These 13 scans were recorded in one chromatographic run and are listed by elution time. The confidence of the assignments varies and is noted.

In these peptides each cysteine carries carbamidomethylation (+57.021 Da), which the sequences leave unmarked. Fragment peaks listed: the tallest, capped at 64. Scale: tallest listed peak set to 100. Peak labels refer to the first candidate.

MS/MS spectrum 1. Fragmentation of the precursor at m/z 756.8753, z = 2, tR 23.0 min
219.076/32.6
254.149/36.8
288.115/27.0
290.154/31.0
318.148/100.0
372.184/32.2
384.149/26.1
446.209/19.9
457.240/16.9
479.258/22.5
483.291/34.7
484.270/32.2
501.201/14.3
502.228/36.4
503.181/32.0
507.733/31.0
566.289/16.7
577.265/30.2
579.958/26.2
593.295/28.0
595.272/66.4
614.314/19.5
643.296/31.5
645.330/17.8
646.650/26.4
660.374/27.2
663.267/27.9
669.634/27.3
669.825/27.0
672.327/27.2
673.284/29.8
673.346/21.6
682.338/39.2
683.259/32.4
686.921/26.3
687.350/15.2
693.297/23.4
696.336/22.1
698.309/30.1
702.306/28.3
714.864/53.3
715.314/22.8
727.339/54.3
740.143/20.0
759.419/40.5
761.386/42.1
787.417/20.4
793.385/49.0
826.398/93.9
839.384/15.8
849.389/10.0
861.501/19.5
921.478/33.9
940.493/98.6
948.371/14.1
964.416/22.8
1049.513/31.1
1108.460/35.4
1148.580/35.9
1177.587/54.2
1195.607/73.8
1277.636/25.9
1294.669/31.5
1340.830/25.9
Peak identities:
- y6, 727.339
- y7 +V, 826.398
- y10 +QQL, 1195.607
- y11 +V, 1294.669
- b2 +M(ox)A, 219.076
- b3 +V, 318.148
- b4 +Q, 446.209
- b6 +QL, 687.350
- y5-NH3, 595.272
- y8-H2O, 921.478
- y10-H2O, 1177.587
- y11-NH3, 1277.636
- b3-CH4SO, 254.149
- a3, 290.154
Proposed peptide: M(ox)AVQQLVDEHQAK
Estimated probability: 0.90
PTMs: oxidation on M1; Elemental formula: C63H105N19O22S; Monoisotopic mass: 1511.7402 Da; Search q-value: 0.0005

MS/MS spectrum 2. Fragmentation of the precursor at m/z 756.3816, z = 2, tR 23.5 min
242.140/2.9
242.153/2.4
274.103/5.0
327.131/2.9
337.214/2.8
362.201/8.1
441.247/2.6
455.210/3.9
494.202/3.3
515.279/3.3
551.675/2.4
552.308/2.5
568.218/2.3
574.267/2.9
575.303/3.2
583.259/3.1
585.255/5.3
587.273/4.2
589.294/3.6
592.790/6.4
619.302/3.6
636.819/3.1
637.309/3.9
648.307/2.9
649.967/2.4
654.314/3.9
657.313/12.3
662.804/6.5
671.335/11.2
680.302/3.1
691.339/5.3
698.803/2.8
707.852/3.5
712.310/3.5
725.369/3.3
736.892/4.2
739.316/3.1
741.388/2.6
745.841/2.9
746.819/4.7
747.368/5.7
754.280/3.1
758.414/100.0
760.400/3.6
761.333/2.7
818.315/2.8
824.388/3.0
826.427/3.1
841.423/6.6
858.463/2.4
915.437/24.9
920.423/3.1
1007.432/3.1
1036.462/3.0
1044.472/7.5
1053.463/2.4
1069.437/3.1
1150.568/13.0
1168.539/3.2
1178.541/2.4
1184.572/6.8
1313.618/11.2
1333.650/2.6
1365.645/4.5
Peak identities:
- y3 +TNK, 362.201
- y6 +PPD, 671.335
- y10, 1184.572
- y10++, 592.790
- y11 +E, 1313.618
- y11++, 657.313
- b7, 841.423
- b10 +PPD, 1150.568
- b12 +TN, 1365.645
- y6-NH3, 654.314
- y11-H2O++, 648.307
- b7-NH3, 824.388
- precursor-H2O++, 747.368
Proposed peptide: VVEGWNRPPDTNK
Estimated probability: 0.90
PTMs: none; Elemental formula: C66H102N20O21; Monoisotopic mass: 1510.7528 Da; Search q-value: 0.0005

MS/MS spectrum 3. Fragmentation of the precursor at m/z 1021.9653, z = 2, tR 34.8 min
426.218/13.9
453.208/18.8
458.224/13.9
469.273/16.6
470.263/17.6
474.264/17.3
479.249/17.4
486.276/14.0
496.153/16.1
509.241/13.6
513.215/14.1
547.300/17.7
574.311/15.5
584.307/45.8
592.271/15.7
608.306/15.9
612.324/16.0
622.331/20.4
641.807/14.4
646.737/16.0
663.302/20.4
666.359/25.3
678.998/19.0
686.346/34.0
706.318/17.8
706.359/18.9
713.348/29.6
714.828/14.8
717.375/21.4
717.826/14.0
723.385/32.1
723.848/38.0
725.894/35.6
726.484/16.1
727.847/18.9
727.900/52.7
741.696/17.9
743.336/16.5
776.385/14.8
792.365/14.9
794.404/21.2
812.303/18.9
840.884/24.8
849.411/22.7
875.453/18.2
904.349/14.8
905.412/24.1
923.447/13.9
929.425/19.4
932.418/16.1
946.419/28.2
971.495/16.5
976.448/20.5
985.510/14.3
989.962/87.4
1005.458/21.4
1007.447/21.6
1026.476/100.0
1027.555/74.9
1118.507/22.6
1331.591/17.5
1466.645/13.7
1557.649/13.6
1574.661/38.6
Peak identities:
- y4, 474.264
- y7 +M(ox)HM(ox), 905.412
- y8 +A, 976.448
- y10 +AA, 1118.507
- y14, 1574.661
- y17++ +LGI, 929.425
- b5, 469.273
- b6 +D, 584.307
- b7 +E, 713.348
- y14-NH3, 1557.649
Proposed peptide: NALGIDEPDAAAM(ox)HM(ox)EIGR
Estimated probability: 0.90
PTMs: oxidation on M13 and oxidation on M15; Elemental formula: C83H135N25O31S2; Monoisotopic mass: 2041.9197 Da; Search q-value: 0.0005

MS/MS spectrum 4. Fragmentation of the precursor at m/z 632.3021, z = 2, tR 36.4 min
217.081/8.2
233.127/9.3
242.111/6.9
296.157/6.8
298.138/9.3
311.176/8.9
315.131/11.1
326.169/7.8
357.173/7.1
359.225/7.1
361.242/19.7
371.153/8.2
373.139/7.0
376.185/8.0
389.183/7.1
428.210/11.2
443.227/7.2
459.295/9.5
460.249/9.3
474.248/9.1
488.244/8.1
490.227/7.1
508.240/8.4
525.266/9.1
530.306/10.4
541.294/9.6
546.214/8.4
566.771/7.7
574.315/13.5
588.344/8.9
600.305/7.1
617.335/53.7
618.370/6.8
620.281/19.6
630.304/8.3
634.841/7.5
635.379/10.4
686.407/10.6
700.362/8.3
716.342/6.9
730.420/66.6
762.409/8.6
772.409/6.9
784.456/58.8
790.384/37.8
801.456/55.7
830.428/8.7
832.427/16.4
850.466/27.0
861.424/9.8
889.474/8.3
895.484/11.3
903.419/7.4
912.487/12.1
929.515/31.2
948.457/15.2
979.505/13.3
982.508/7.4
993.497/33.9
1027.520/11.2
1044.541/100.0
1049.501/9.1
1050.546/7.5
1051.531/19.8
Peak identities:
- y4, 460.249
- y5 +C, 620.281
- y7 +GI, 790.384
- y8 +A, 861.424
- y9 +S, 948.457
- y10 +T, 1049.501
- y4-NH3, 443.227
- y6-NH3, 716.342
- b3-H2O, 298.138
Proposed peptide: DVTSAGICIGDR
Estimated probability: 0.90
PTMs: only the fixed ones; Elemental formula: C50H86N16O20S; Monoisotopic mass: 1262.5925 Da; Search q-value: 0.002

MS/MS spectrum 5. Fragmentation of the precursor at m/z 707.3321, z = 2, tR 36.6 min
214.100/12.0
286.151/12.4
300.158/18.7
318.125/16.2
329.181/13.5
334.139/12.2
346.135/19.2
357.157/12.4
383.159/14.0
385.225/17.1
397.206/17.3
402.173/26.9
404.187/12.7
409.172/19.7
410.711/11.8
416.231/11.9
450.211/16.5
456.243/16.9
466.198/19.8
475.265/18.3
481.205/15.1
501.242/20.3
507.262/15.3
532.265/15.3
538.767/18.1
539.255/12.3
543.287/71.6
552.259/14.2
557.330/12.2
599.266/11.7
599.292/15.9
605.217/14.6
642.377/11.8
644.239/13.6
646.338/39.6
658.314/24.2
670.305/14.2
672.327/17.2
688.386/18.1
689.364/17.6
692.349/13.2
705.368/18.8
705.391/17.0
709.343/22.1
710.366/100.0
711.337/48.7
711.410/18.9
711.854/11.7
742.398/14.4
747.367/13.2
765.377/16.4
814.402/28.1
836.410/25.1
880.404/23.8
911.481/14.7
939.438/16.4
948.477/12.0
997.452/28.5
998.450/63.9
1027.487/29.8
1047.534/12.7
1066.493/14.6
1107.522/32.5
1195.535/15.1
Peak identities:
- y3 +DM(ox)K, 409.172
- y7, 765.377
- y8 +D, 880.404
- y9 +F, 1027.487
- b3 +IEG, 300.158
- y5-CH4SO, 557.330
- y7-H2O, 747.367
- y11-CH4SO, 1107.522
Proposed peptide: IEGSFDSGIVDM(ox)K
Estimated probability: 0.90
PTMs: oxidation on M12; Elemental formula: C60H96N14O23S; Monoisotopic mass: 1412.6493 Da; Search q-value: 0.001

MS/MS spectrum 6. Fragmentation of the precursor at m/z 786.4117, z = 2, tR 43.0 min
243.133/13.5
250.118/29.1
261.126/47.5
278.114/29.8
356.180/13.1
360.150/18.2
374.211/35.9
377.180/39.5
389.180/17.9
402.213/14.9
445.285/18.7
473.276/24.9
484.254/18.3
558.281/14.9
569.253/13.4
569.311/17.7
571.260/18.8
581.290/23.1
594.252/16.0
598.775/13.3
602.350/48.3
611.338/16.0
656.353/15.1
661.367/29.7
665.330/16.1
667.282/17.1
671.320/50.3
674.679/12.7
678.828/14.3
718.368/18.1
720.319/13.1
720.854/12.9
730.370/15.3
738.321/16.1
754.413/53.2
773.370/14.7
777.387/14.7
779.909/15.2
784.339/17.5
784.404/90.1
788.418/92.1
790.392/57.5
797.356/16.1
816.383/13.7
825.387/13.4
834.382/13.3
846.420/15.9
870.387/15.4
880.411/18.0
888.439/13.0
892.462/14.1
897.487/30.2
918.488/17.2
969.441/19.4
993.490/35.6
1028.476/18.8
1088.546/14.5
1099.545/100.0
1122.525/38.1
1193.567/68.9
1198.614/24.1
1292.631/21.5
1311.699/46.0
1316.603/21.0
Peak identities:
- y6, 671.320
- y7 +L, 784.404
- y8 +I, 897.487
- y10 +SD, 1099.545
- y11 +V, 1198.614
- y12 +L, 1311.699
- y12++, 656.353
- b2 +LM(ox), 261.126
- b3 +L, 374.211
- b4 +V, 473.276
- b7 +SDI, 788.418
- y4-H2O, 402.213
- b6-CH4SO, 611.338
- a4, 445.285
- precursor-CH4SO++, 754.413
- internal-NSSA, 360.150
Proposed peptide: LM(ox)LVSDILHNSSAR
Estimated probability: 0.75
Runners-up: LM(ox)LVSDIIHNSSAR, probability 0.10
The sequence fits with Ile and with Leu.

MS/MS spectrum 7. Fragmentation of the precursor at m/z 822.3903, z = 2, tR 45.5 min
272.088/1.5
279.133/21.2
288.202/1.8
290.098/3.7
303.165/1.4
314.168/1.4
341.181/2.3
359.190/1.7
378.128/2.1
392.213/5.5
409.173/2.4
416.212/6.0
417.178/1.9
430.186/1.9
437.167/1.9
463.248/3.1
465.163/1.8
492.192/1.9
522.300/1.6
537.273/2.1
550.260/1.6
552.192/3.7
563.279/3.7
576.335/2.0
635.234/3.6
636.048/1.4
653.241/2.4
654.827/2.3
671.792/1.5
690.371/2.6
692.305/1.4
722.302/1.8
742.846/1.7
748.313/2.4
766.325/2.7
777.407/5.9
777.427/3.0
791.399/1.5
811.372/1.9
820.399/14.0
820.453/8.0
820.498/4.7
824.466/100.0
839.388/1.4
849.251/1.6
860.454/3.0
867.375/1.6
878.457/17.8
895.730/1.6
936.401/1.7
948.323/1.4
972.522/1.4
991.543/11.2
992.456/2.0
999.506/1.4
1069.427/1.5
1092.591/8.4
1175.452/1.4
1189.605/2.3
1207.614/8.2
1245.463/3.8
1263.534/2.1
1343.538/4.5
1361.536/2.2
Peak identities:
- y4, 392.213
- y5 +A, 463.248
- y6 +I, 576.335
- y7 +N, 690.371
- y8 +S, 777.407
- y9 +T, 878.457
- y10 +L, 991.543
- y11 +T, 1092.591
- y12 +D, 1207.614
- b3 +SSD, 290.098
- b4 +F, 437.167
- b5 +D, 552.192
- b6 +T, 653.241
- b7 +L, 766.325
- b8 +T, 867.375
- y9-H2O, 860.454
- y12-H2O, 1189.605
- b3-H2O, 272.088
- b6-H2O, 635.234
- b7-H2O, 748.313
- b9-H2O, 936.401
- a4, 409.173
- internal-DFD, 378.128
- internal-LTSN, 416.212
- internal-SDFD, 465.163
Proposed peptide: SSDFDTLTSNIASASK
Estimated probability: 0.99
PTMs: none; Elemental formula: C68H110N18O29; Monoisotopic mass: 1642.7686 Da; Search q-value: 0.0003

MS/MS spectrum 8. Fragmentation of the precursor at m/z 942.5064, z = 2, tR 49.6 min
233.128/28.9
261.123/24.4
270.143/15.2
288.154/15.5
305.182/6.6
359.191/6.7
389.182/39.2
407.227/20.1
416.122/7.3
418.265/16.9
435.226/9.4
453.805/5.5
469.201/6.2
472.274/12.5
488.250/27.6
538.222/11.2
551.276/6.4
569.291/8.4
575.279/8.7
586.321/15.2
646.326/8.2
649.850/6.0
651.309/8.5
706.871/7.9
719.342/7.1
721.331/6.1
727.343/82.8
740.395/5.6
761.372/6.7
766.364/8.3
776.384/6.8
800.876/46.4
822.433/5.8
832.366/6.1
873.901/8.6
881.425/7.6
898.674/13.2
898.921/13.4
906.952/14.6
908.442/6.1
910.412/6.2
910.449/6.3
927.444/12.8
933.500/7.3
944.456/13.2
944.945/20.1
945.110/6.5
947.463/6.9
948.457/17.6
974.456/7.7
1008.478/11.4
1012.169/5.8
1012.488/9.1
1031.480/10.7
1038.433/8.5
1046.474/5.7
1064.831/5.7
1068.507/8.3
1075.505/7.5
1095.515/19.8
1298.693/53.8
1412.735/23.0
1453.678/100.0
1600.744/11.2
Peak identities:
- y3 +TGK, 305.182
- y4 +I, 418.265
- y12, 1298.693
- y12++, 649.850
- y13 +N, 1412.735
- y13++, 706.871
- b4, 359.191
- b5 +L, 472.274
- b6 +N, 586.321
- y3-NH3, 288.154
- b6-NH3, 569.291
- b9-H2O, 908.442
- precursor-H2O++, 933.500
Proposed peptide: STGLLNPDQAQEVIITGK
Estimated probability: 0.90
PTMs: none; Elemental formula: C81H138N22O29; Monoisotopic mass: 1883.0000 Da; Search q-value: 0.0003

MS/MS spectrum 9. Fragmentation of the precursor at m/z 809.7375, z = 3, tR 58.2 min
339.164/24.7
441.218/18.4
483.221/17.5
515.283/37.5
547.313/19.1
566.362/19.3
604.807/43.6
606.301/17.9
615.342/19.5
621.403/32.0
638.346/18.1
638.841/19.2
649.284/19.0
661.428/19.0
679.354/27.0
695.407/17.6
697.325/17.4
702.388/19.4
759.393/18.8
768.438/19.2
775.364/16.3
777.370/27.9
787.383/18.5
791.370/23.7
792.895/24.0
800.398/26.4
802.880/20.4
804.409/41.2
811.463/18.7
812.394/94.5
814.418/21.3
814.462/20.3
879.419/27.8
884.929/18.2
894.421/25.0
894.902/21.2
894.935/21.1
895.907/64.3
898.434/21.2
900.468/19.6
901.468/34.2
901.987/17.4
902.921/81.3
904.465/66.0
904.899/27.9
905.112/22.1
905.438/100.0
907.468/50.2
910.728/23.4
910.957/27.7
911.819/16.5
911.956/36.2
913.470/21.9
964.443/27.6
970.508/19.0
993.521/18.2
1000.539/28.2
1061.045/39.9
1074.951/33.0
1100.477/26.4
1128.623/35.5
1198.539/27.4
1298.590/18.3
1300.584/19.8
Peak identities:
- y7, 804.409
- y8 +C, 964.443
- y10 +SF, 1198.539
- b9, 1128.623
- b10++ +T, 615.342
- b13++ +SFC, 812.394
- b15++ +QA, 911.956
- y7-NH3, 787.383
Proposed peptide: FCVLRPELITSFCQAESLEK
Estimated probability: 0.90
PTMs: only the fixed ones; Elemental formula: C107H171N27O33S2; Monoisotopic mass: 2426.1974 Da; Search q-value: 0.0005

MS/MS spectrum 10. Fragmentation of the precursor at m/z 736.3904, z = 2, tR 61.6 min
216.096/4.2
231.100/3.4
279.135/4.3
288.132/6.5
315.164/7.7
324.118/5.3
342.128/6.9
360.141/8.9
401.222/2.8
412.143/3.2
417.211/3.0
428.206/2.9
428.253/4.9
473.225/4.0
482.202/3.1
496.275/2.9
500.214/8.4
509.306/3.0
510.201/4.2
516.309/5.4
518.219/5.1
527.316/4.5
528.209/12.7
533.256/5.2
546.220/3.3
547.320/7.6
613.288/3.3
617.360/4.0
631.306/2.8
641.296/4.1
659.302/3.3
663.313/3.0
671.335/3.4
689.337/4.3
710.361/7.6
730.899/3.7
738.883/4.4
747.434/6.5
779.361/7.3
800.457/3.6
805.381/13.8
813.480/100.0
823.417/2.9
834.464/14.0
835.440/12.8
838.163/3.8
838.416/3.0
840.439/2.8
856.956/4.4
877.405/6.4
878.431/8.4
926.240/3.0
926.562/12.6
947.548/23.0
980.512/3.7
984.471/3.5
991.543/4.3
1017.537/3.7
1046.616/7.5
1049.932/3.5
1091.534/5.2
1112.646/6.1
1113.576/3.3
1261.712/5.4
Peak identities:
- y5, 617.360
- y7 +PV, 813.480
- y8 +I, 926.562
- y9 +W, 1112.646
- b3 +EET, 360.141
- b4 +W, 546.220
- b5 +I, 659.302
- b3-H2O, 342.128
- b4-H2O, 528.209
- b5-H2O, 641.296
- a2, 231.100
- a5, 631.306
Proposed peptide: EETWIPVSILER
Estimated probability: 0.90
PTMs: none; Elemental formula: C67H106N16O21; Monoisotopic mass: 1470.7718 Da; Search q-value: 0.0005

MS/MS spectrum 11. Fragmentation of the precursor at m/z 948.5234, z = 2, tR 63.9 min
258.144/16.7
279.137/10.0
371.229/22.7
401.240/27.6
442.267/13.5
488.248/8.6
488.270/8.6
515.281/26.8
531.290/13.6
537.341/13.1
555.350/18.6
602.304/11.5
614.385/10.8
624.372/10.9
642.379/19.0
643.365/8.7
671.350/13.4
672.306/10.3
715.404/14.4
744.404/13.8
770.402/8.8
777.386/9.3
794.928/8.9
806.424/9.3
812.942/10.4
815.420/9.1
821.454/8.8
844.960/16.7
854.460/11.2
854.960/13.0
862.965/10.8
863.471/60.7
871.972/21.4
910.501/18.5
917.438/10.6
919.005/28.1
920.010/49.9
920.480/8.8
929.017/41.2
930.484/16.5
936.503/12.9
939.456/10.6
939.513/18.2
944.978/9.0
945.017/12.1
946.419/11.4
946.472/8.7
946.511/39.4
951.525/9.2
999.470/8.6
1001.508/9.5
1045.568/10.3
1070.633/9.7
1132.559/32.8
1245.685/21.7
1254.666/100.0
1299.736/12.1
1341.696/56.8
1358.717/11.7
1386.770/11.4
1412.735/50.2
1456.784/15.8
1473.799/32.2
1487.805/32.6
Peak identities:
- y4, 531.290
- y6 +AI, 715.404
- y11, 1254.666
- y12 +S, 1341.696
- y12++, 671.350
- y13 +A, 1412.735
- y17++, 920.010
- b3 +GSL, 258.144
- b4 +L, 371.229
- b6 +LA, 555.350
- b7 +S, 642.379
- b6-H2O, 537.341
- b7-H2O, 624.372
- a7, 614.385
- precursor-H2O++, 939.513
Proposed peptide: GSLLLASPEDVVAIQDLR
Estimated probability: 0.90
PTMs: none; Elemental formula: C83H142N22O28; Monoisotopic mass: 1895.0364 Da; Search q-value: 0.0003

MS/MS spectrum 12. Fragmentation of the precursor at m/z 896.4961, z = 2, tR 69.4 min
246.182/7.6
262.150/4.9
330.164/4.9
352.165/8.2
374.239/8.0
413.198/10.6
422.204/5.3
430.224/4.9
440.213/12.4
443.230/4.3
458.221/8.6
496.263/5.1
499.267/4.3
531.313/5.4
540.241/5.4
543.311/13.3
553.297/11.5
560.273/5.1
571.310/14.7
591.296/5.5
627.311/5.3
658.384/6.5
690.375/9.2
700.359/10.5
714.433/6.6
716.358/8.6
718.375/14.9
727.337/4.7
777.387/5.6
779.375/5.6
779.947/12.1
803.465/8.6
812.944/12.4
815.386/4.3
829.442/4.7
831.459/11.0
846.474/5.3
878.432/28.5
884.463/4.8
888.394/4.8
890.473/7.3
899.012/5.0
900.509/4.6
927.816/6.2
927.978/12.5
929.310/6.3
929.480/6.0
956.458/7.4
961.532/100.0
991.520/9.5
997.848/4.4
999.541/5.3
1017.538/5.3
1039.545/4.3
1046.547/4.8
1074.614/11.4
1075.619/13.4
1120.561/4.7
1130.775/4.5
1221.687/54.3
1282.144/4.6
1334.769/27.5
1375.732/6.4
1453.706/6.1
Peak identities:
- y2 +VK, 246.182
- y5 +DVA, 531.313
- y9, 961.532
- y10 +L, 1074.614
- y11 +F, 1221.687
- y12 +L, 1334.769
- b5, 458.221
- b6 +L, 571.310
- b7 +F, 718.375
- b8 +L, 831.459
- b10 +PA, 999.541
- y8-H2O, 846.474
- y14-H2O++, 779.947
- b5-H2O, 440.213
- b6-H2O, 553.297
- b7-H2O, 700.359
- a6, 543.311
- a8, 803.465
- internal-SEL, 330.164
- y10 M+1, 1075.619
Proposed peptide: GASELLFLPAYVDVAVK
Estimated probability: 0.90
PTMs: none; Elemental formula: C85H134N18O24; Monoisotopic mass: 1790.9818 Da; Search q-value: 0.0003

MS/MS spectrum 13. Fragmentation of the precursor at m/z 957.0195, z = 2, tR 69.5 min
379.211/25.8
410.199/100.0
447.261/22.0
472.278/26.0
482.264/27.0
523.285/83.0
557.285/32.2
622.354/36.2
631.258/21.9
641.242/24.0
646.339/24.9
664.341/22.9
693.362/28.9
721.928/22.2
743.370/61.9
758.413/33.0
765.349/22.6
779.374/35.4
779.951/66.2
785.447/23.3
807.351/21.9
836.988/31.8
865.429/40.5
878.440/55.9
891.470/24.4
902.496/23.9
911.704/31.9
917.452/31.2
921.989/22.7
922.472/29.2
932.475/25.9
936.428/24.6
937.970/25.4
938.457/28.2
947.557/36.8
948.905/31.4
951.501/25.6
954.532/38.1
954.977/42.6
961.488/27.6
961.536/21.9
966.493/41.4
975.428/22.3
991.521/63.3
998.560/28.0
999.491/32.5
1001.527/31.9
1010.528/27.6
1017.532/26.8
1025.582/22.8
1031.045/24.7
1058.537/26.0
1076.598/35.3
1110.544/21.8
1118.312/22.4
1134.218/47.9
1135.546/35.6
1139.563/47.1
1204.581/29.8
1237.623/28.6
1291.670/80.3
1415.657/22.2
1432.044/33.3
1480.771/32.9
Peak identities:
- y9, 947.557
- y10 +E, 1076.598
- y12 +SQ, 1291.670
- y12++, 646.339
- b4, 410.199
- b5 +L, 523.285
- b6 +V, 622.354
- b9 +SQE, 966.493
Proposed peptide: (pyro)-QQIGLVSQEPALFATSIK
Estimated probability: 0.90
PTMs: cyclisation to pyroglutamate on the N-terminus; Elemental formula: C87H141N21O27; Monoisotopic mass: 1912.0306 Da; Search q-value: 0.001

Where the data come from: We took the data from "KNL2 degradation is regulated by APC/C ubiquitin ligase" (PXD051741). Species: Arabidopsis thaliana. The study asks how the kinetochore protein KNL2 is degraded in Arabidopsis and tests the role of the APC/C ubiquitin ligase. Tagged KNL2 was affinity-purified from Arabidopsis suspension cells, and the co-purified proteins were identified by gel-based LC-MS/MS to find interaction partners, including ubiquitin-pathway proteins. GS-tagged KNL2 was affinity-purified on IgG magnetic beads from PSB-D cell extracts, separated by SDS-PAGE, and the gel lanes were sliced and digested in-gel with trypsin. Peptides were run on a C18 nanoLC coupled to a maXis plus UHR-QTOF with DDA and CID. Conditions of this sample: extract: IgG bead affinity purification, in-gel tryptic digest. The protein sample was treated with trypsin for digestion. Instrument used: maXis.